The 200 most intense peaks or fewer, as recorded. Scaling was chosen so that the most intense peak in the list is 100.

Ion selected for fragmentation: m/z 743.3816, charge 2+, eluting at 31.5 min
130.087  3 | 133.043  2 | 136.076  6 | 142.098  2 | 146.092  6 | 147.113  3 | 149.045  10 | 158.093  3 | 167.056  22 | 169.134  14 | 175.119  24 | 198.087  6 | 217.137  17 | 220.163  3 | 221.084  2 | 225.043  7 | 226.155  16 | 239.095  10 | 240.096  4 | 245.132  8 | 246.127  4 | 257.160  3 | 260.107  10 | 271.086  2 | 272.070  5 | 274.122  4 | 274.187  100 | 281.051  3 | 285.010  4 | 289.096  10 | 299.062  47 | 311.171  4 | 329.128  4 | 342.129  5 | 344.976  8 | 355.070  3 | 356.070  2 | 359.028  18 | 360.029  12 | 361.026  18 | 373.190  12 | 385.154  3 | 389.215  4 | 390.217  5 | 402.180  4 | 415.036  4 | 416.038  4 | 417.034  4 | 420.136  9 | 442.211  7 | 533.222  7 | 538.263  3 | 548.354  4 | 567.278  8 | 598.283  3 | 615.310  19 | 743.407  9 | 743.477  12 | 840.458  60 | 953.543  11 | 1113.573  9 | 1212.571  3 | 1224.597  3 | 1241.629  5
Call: IMQC[+57.0215]LPKPEDVR 99%
Modifications: carbamidomethylation on C4 | Formula: C63H108N18O19S2 | Calculated mass: 1484.7480 Da | Precursor error: +0.5 ppm | Explained intensity: 56% | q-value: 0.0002 | Protein's organism: Equus caballus | Order not shown by the fragments: I1-M2, P6-K7, P8-E9
Peak labels: 133.043: Imm-C(cam) | 158.093: y1-NH3+ | 175.119: y1+ | 217.137: a2+ | 226.155: int(PK) | 245.132: b2+ | 246.127: int(C[+57.0215]L-CO) | 257.160: y2-NH3+ | 260.107: int(MQ) | 274.122: int(C[+57.0215]L) | 274.187: y2+ | 289.096: int(QC[+57.0215]) | 342.129: int(PED) | 373.190: b3+ | 389.215: y3+ | 402.180: int(QC[+57.0215]L) | 420.136: int(MQC[+57.0215]) | 533.222: b4+ | 567.278: int(PKPED) | 598.283: y5-NH3+ | 615.310: y5+ | 840.458: y7+ | 953.543: y8+ | 1113.573: y9+ | 1212.571: b10+ | 1224.597: y10-NH3+ | 1241.629: y10+

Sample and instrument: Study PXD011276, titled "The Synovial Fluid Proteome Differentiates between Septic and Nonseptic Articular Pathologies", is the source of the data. The material is from Equus caballus. Conditions of this sample: material: synovial fluid; health: osteochondrosis; extract: ProteoMiner low-abundance protein enrichment, on-bead tryptic digest. Peptides were produced with trypsin as the protease. Measurements were performed with Q Exactive as the instrument.